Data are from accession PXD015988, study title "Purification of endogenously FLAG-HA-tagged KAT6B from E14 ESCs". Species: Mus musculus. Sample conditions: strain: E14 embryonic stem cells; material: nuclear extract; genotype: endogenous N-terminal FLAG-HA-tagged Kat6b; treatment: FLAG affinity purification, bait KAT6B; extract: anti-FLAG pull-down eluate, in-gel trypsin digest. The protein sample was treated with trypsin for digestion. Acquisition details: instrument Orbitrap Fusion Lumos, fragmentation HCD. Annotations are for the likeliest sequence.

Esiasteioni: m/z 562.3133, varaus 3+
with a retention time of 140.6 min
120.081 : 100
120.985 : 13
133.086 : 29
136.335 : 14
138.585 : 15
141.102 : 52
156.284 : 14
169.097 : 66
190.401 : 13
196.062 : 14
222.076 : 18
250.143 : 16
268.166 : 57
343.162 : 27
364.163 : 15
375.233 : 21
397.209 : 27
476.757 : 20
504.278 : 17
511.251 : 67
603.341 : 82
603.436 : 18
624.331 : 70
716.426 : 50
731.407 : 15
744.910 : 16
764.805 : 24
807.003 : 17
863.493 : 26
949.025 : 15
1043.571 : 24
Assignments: 375.233: y3, 504.278: y4, 603.341: y5, 716.426: y6, 863.493: y7, 169.097: b2, 268.166: b3, 397.209: b4, 511.251: b5, 624.331: b6, 1043.571: y9-H2O, 141.102: a2, 343.162: int VEN, 120.081: F immonium
Putative peptide: [+26.0157]-AAVENLPTFLVELSR
P(correct): 90%
Calculated monoisotopic mass: 1683.9196 Da
Explained intensity: 71%
Protein: Importin subunit beta-1 (Kpnb1, P70168)
Residues: 28-42
Protein's organism: Mus musculus
Observed mass: 1683.918 Da
Order taken from the database: A1-A2, P7-T8, L13-R15